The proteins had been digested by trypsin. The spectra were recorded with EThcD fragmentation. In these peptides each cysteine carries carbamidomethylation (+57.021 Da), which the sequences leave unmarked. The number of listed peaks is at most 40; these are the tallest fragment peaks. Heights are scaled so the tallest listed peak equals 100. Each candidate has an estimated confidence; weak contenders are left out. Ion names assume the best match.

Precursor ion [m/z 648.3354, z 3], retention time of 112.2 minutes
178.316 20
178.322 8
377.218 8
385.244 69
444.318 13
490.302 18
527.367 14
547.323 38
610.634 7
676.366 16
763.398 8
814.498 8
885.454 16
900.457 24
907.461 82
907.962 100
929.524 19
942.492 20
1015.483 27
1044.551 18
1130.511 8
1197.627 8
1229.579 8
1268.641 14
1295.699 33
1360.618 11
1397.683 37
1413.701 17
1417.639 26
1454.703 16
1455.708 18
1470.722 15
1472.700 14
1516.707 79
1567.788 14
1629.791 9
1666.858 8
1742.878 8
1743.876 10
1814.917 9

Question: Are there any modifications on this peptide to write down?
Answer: The answer is no.

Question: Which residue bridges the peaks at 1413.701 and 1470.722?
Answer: That is a gap of 57.021, so it matches glycine (G) (residue mass 57.021).

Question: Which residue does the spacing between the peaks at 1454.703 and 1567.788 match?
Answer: Observed difference: 113.085. Matching residue: leucine or isoleucine (L/I). Residue mass: 113.084.

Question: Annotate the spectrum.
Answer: y4 at 444.318, y11 at 1197.627, y13 +ES at 1413.701, y14 +G at 1470.722, z5 at 527.367, z8 +VMG at 814.498, z9 +D at 929.524, z10 +D at 1044.551, z12 +SH at 1268.641, z13 +E at 1397.683, z14 +G at 1454.703, z15 +I at 1567.788, z16 +V at 1666.858, c3 +YPV at 377.218, c4 +I at 490.302, c5 +G at 547.323, c6 +E at 676.366, c7 +S at 763.398, c8 +H at 900.457, c9 +D at 1015.483, c10 +D at 1130.511, c11 +V at 1229.579, c12 +M at 1360.618, c13 +G at 1417.639, c14 +V at 1516.707, c15 +L at 1629.791, c16 +L at 1742.878, c17++ +A at 907.461, z14+H at 1455.708, c17++ isotope at 907.962, c16 isotope at 1743.876

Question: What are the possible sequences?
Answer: YPVIGESHDDVMGVLLAK
Assignment confidence: high
Also possible: nothing close

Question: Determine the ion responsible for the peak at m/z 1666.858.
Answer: That peak, m/z 1666.858, is z16: the last 16 residues (VIGESHDDVMGVLLAK), charge 1+.

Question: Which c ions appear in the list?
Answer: c3, c4, c5, c6, c7, c8, c9, c10, c11, c12, c13, c14, c15, c16 and c17.

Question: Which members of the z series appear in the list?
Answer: z5, z8, z9, z10, z12, z13, z14, z15 and z16.

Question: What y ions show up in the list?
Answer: y4, y11, y13 and y14.